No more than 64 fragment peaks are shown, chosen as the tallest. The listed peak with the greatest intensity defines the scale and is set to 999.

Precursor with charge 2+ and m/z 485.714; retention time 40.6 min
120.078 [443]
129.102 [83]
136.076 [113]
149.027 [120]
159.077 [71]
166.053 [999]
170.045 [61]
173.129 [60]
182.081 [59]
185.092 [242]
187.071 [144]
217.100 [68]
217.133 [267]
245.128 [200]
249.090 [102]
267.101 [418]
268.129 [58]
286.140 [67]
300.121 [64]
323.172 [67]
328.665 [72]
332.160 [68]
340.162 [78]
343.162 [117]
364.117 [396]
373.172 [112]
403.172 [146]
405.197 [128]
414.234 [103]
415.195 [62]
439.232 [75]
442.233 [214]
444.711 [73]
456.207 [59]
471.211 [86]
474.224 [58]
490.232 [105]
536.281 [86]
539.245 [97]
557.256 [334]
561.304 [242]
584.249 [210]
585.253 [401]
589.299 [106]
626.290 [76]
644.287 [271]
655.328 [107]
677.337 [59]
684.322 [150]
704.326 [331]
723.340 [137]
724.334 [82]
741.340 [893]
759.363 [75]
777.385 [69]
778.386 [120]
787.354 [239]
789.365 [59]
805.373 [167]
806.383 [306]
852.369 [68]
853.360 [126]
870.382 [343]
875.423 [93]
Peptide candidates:
#1 FPSTGVDTM(ox) | high, 99%
Mods: oxidation on M9
Formula: C41H63N9O16S
From protein: Mediator of RNA polymerase II transcription subunit 24 (MED24, O75448)
Species: Homo sapiens
Residues whose order the peaks leave open: F1-P2, T4-G5
Fragment annotation:
120.078 [443] "immonium F"
129.102 [83] "?"
136.076 [113] "?"
149.027 [120] "?"
159.077 [71] "?"
166.053 [999] "y1"
170.045 [61] "?"
173.129 [60] "?"
182.081 [59] "?"
185.092 [242] "?"
187.071 [144] "?"
217.100 [68] "?"
217.133 [267] "a2"
245.128 [200] "b2"
249.090 [102] "y2-H2O"
267.101 [418] "y2"
268.129 [58] "int(PST-H2O)"
286.140 [67] "int(PST)"
300.121 [64] "?"
323.172 [67] "?"
328.665 [72] "?"
332.160 [68] "b3"
340.162 [78] "?"
343.162 [117] "int(PSTG)"
364.117 [396] "y3-H2O"
373.172 [112] "int(TGVD)"
403.172 [146] "?"
405.197 [128] "?"
414.234 [103] "?"
415.195 [62] "b4-H2O"
439.232 [75] "?"
442.233 [214] "int(PSTGV)"
444.711 [73] "?"
456.207 [59] "?"
471.211 [86] "?"
474.224 [58] "?"
490.232 [105] "b5"
536.281 [86] "?"
539.245 [97] "?"
557.256 [334] "int(PSTGVD)"
561.304 [242] "a6"
584.249 [210] "?"
585.253 [401] "?"
589.299 [106] "b6"
626.290 [76] "?"
644.287 [271] "?"
655.328 [107] "?"
677.337 [59] "?"
684.322 [150] "?"
704.326 [331] "b7"
723.340 [137] "?"
724.334 [82] "?"
741.340 [893] "?"
759.363 [75] "?"
777.385 [69] "?"
778.386 [120] "?"
787.354 [239] "?"
789.365 [59] "?"
805.373 [167] "b8"
806.383 [306] "?"
852.369 [68] "?"
853.360 [126] "?"
870.382 [343] "?"
875.423 [93] "?"

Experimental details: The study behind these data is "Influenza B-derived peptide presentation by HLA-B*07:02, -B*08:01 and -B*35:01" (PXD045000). Species: Homo sapiens. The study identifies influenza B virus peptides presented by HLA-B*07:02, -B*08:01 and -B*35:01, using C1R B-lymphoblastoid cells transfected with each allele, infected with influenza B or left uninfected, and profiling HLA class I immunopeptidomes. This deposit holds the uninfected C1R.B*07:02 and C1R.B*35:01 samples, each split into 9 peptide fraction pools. Experimental condition: strain: C1R.B*35:01; material: B-lymphoblastoid cells; genotype: transfected with HLA-B*35:01; treatment: uninfected; extract: HLA class I peptides immunopurified with W6/32 antibody; fraction: pool 4. Sample preparation did not include digestion with a protease. MS instrument: Q Exactive.